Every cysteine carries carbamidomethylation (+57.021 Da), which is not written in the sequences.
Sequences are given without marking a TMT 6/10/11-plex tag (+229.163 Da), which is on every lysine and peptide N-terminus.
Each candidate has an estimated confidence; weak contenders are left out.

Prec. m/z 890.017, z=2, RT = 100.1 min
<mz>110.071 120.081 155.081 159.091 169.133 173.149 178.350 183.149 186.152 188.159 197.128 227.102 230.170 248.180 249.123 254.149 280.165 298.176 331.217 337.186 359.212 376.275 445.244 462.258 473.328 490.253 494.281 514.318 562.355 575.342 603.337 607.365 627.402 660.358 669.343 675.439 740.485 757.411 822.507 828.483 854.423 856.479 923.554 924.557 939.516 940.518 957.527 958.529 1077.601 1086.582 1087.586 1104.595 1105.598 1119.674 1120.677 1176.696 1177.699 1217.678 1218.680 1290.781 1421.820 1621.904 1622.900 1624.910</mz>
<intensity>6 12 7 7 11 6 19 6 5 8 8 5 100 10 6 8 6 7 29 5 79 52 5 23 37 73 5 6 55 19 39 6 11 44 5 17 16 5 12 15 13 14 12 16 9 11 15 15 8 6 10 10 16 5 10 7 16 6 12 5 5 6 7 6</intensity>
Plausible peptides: {"EMLGPVTFIWK": "99%"}
PTMs: only the fixed ones
Molecular formula: C80[13C]8H137N15[15N]2O19S
Theoretical neutral mass: 1778.0206 Da
Share of listed intensity explained: 71%
Bond coverage: 10 of 10
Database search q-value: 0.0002
Measured neutral mass: 1778.019 Da
Residues the ladder does not order: none
Peak labels: whole tag at 230.170 | b1 at 359.212 | b2 at 490.253 | y2 at 562.355 | y1 at 376.275 | b4 at 660.358 | b3 at 603.337 | a1 at 331.217 | a2 at 462.258 | a3 at 575.342 | y3 at 675.439 | b7+i at 958.529 | a6 at 828.483 | b7 at 957.527 | b6 at 856.479 | immonium F at 120.081 | y5 at 923.554 | y4 at 822.507 | int PV-CO at 169.133 | b8 at 1104.595 | b7-H2O at 939.516 | int PV at 197.128 | int GPV at 254.149 | int GP at 155.081 | int PVT at 298.176 | y8 at 1176.696 | immonium W at 159.091 | int PVT-H2O at 280.165 | b8-H2O at 1086.582 | b9 at 1217.678 | int TF at 249.123 | y7 at 1119.674 | b5 at 757.411 | int PVTF at 445.244

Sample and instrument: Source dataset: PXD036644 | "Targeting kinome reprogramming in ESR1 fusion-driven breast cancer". The study's record names Homo sapiens and Mus musculus. Sample details: material: patient-derived xenograft tumor; clinical group: ER-positive breast cancer; fraction: 05. The proteins had been digested by trypsin. The fragmentation method was HCD, and the measurements were made on LTQ Orbitrap.